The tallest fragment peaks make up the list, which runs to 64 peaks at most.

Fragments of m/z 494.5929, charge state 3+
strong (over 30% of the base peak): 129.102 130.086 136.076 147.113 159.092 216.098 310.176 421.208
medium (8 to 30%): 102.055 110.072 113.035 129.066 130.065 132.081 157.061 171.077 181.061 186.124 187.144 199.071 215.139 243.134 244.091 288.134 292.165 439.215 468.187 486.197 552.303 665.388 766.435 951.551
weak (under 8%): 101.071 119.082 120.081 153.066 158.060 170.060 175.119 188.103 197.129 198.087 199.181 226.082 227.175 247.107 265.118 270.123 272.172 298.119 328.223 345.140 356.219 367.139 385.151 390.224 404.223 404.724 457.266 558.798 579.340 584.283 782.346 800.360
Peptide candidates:
- TNEWGKTIIEYK 0.99
Modifications: none; Formula: C68H104N16O21; Error: +0.5 ppm; Intensity explained: 73%; Cleavages seen: 9 of 11
Matched peaks: 147.113 is y1, 310.176 is y2, 439.215 is y3, 552.303 is y4, 665.388 is y5, 766.435 is y6, 951.551 is y8, 216.098 is b2, 345.140 is b3, 129.102 is y1-H2O, 130.086 is y1-NH3, 292.165 is y2-H2O, 421.208 is y3-H2O, 198.087 is b2-H2O, 199.071 is b2-NH3, 800.360 is b7-NH3, 188.103 is a2, 186.124 is internal-GK, 187.144 is internal-TI-CO, 197.129 is internal-TI-H2O, 199.181 is internal-II-CO, 215.139 is internal-TI, 226.082 is internal-NE-H2O, 227.175 is internal-II, 243.134 is internal-IE, 244.091 is internal-NE, 328.223 is internal-TII, 356.219 is internal-IIE, 457.266 is internal-TIIE, 102.055 is imm(E), 136.076 is imm(Y), 159.092 is imm(W)

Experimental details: The sample comes from Homo sapiens. Recorded for this sample: strain: normal human dermal fibroblasts (primary); material: cell culture supernatant (secreted proteins); treatment: untreated control; method: label-free DDA, Q Exactive. Digest: trypsin. The data were collected using HCD fragmentation.